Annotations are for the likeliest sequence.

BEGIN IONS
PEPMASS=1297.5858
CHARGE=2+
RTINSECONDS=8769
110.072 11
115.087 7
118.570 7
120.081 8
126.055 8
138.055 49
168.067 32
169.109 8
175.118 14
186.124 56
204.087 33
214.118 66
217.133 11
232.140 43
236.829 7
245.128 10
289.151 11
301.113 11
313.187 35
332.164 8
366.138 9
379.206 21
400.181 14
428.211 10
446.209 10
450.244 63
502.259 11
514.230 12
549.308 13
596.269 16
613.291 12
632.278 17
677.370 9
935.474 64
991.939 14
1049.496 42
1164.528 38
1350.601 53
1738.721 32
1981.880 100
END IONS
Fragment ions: [(175.118, "y1"), (232.140, "y2"), (379.206, "y3"), (450.244, "y4"), (549.308, "y5"), (677.370, "y6"), (935.474, "y9"), (1049.496, "y10"), (1164.528, "y11"), (1350.601, "y12"), (1981.880, "y17"), (214.118, "b2"), (313.187, "b3"), (428.211, "b4"), (613.291, "b6"), (596.269, "b6-NH3"), (186.124, "a2"), (217.133, "internal PF-CO"), (245.128, "internal PF"), (301.113, "internal DGQ"), (400.181, "internal VDGQ"), (632.278, "internal PFSNW"), (120.081, "Imm-F")]
Best match: NVVDGQPFSNWWDNGSNQVAFGR
Probability correct: 90%
Could also be: none close
Molecular formula: C115H160N34O36
Monoisotopic mass: 2593.1734 Da
Backbone bonds with an ion: 14 of 22
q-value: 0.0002
Precursor neutral mass: 2593.157 Da
Stretches of unproven order: N1-V2, G5-Q6, P7-W11, G15-N17

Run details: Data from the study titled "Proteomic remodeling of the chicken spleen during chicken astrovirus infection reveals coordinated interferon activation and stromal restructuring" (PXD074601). Species: Gallus gallus. Proteins were subjected to digestion with trypsin. Mass spectrometer used: Q Exactive.